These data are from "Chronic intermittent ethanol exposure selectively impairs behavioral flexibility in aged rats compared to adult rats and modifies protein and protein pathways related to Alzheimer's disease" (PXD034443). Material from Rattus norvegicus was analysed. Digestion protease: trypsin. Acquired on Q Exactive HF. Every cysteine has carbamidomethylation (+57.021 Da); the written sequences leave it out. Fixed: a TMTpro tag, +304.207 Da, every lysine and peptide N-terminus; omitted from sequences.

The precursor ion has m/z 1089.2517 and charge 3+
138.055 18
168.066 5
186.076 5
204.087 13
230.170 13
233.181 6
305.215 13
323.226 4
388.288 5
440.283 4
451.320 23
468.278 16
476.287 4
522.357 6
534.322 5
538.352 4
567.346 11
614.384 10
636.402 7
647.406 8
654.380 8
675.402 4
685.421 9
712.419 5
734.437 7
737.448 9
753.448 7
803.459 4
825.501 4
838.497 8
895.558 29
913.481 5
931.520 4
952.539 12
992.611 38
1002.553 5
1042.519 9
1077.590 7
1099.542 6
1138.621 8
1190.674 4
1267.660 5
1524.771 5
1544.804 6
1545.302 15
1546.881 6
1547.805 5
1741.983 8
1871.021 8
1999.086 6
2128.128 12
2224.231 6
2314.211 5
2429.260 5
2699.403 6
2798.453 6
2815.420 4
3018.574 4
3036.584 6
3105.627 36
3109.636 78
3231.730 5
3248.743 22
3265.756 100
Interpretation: YVSVCEGPLKEQEWNTTNAK, probability 0.99
Modifications: only the fixed ones; Monoisotopic mass: 3264.7270 Da; Precursor error: +1.9 ppm; Backbone bonds with an ion: 17 of 19; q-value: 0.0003; Source protein: RAB7A interacting MON1-CCZ1 complex subunit 1 (Rimoc1, A0A0G2JVL5); Residues: 356-375; Protein's organism: Rattus norvegicus; Stretches of unproven order: P8-K10
Peak identities:
451.320,y1+ +K
522.357,y2+ +A
636.402,y3+ +N
737.448,y4+ +T
838.497,y5+ +T
952.539,y6+ +N
1138.621,y7+ +W
1267.660,y8+ +E
1524.771,y10+ +EQ
2224.231,y14+
2699.403,y18+
2798.453,y19+ +V
468.278,b1+ +Y
567.346,b2+ +V
654.380,b3+ +S
753.448,b4+ +V
913.481,b5+ +C
1042.519,b6+ +E
1099.542,b7+ +G
1741.983,b10+ +PLK
1871.021,b11+ +E
1999.086,b12+ +Q
2128.128,b13+ +E
2314.211,b14+ +W
2815.420,b19+
440.283,a1+
3265.756,p+
305.215,whole tag